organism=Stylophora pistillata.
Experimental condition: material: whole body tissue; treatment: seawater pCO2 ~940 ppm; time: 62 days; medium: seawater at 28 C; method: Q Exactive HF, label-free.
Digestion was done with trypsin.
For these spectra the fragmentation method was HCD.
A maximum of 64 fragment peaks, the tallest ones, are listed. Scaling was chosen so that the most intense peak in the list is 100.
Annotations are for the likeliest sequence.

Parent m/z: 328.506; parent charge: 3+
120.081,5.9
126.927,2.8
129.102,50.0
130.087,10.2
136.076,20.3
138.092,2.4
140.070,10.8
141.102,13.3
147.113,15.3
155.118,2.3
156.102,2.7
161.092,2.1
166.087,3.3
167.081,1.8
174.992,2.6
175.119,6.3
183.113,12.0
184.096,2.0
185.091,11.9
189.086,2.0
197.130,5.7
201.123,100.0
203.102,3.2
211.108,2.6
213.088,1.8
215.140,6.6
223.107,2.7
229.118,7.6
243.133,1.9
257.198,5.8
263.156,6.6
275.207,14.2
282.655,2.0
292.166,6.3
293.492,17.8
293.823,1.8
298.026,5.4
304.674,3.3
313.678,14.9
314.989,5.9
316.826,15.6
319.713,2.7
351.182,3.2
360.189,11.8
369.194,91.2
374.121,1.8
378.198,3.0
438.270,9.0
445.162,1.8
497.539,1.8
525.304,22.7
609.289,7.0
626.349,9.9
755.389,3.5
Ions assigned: y1 +K 147.113 | y2 +K 275.207 | y3 +Y 438.270 | y4 +S 525.304 | y4²⁺ 263.156 | y5 +T 626.349 | y5²⁺ 313.678 | y6 +E 755.389 | y6²⁺ 378.198 | b2 +DL 229.118 | y1-H2O 129.102 | y1-NH3 130.087 | y2-H2O 257.198 | y5-H2O²⁺ 304.674 | y6-H2O²⁺ 369.194 | b2-H2O 211.108 | a2 201.123 | int. TS-CO 161.092 | int. TS 189.086 | int. LE-CO 215.140 | int. LE 243.133 | int. YK 292.166 | Y immonium 136.076
Putative peptide: DLETSYKK
How sure: 0.99
Chemical formula: C43H70N10O16
Calculated mass: 982.4971 Da
Share of listed intensity explained: 70%
Neutral mass: 982.496 Da
Order taken from the database: D1-L2